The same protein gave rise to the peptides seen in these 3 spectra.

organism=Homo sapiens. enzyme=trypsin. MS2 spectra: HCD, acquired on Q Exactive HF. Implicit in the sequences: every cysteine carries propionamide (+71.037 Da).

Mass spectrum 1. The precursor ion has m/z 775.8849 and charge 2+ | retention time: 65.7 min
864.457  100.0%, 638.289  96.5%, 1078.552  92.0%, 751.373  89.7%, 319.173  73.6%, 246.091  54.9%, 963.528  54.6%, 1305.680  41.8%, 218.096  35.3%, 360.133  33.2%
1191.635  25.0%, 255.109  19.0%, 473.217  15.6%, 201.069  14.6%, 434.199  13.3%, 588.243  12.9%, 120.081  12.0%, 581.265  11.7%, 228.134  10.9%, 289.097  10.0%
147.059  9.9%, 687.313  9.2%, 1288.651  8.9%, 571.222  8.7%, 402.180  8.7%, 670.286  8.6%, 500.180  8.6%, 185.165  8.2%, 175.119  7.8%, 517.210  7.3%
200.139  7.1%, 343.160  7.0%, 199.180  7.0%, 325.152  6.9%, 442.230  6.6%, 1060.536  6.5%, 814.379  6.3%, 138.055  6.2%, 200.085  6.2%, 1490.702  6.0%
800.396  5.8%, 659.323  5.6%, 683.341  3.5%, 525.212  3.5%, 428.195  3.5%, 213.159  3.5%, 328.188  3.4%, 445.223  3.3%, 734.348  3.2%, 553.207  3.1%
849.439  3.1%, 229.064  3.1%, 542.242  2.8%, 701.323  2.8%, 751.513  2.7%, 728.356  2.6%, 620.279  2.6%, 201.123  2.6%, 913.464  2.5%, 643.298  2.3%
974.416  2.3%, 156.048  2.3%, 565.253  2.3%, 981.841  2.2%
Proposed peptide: ACNLDVILGFDGSR (0.99)
Ions assigned: y8 at 864.457 | y6 at 638.289 | y10 at 1078.552 | y7 at 751.373 | y3 at 319.173 | b2 at 246.091 | y9 at 963.528 | y12 at 1305.680 | a2 at 218.096 | b3 at 360.133 | y11 at 1191.635 | b4 at 473.217 | y4 at 434.199 | b5 at 588.243 | immonium F at 120.081 | y5 at 581.265 | int(NL) at 228.134 | int(CN) at 289.097 | b6 at 687.313 | y12-NH3 at 1288.651 | b5-NH3 at 571.222 | int(CNL) at 402.180 | b6-NH3 at 670.286 | int(VI-CO) at 185.165 | y1 at 175.119 | int(CNLD) at 517.210 | int(NL-CO) at 200.139 | int(NLD) at 343.160 | int(NLDV) at 442.230 | y10-H2O at 1060.536 | b7 at 800.396 | int(VI) at 213.159 | int(LDV) at 328.188 | a4 at 445.223 | y7-NH3 at 734.348 | y6-H2O at 620.279

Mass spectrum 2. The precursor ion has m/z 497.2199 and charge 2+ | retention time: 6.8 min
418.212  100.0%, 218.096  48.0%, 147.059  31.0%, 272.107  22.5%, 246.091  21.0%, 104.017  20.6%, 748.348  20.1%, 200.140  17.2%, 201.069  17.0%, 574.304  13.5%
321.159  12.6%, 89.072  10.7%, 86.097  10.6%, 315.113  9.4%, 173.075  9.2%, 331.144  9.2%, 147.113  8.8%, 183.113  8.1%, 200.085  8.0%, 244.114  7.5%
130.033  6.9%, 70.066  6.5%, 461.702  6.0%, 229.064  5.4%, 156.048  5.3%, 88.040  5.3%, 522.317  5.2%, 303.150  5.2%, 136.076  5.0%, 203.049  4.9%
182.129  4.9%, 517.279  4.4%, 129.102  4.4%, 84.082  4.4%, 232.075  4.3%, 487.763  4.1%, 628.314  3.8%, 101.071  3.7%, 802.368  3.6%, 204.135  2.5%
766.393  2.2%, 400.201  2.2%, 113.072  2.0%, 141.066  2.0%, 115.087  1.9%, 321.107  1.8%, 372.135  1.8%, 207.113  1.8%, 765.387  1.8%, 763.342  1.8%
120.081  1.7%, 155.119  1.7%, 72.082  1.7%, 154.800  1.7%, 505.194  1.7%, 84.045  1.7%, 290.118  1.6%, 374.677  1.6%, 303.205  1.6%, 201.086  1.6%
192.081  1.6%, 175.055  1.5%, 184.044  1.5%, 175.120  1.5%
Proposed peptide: ACCGVPCK (0.99)
Ions assigned: y3 at 418.212 | a2 at 218.096 | int(PC) at 272.107 | b2 at 246.091 | y6 at 748.348 | y5 at 574.304 | y2 at 321.159 | int(CGV) at 331.144 | y1 at 147.113 | int(PC-CO) at 244.114 | immonium P at 70.066 | y7 2+ at 461.702 | y2-H2O at 303.150 | y4 at 517.279 | y1-H2O at 129.102 | immonium K-NH3 at 84.082 | int(CG) at 232.075 | y3-H2O at 400.201 | immonium V at 72.082 | int(CCGV) at 505.194 | y6 2+ at 374.677

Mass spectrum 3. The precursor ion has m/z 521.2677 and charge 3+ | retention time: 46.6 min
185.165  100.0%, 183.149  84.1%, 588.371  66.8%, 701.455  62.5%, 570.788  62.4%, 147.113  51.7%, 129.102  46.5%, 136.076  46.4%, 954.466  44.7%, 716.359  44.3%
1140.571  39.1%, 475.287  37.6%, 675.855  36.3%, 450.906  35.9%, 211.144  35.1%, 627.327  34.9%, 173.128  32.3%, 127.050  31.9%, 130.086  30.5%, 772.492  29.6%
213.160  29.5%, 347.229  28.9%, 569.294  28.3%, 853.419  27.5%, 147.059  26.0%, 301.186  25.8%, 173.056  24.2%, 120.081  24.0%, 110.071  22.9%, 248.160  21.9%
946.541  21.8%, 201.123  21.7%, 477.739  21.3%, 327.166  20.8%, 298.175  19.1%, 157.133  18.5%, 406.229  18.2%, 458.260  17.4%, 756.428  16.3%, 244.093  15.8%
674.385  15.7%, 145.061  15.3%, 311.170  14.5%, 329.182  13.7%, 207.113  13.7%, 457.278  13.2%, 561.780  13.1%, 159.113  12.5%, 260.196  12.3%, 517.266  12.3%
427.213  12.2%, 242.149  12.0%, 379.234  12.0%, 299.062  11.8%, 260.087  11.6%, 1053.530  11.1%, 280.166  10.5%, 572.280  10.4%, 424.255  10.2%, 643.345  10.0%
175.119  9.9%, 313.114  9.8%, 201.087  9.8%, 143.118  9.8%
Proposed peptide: GDSIDQCALIQSIK (0.99)
Ions assigned: y5 at 588.371 | y6 at 701.455 | y1 at 147.113 | y1-H2O at 129.102 | y4 at 475.287 | y1-NH3 at 130.086 | y7 at 772.492 | y3 at 347.229 | b2 at 173.056 | y8 at 946.541 | y4-NH3 at 458.260 | a2 at 145.061 | int(IQS-H2O) at 311.170 | int(IQS) at 329.182 | y4-H2O at 457.278 | y2 at 260.196 | b3 at 260.087 | y11-NH3 2+ at 643.345

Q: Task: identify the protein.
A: Collagen alpha-3(VI) chain (COL6A3, P12111).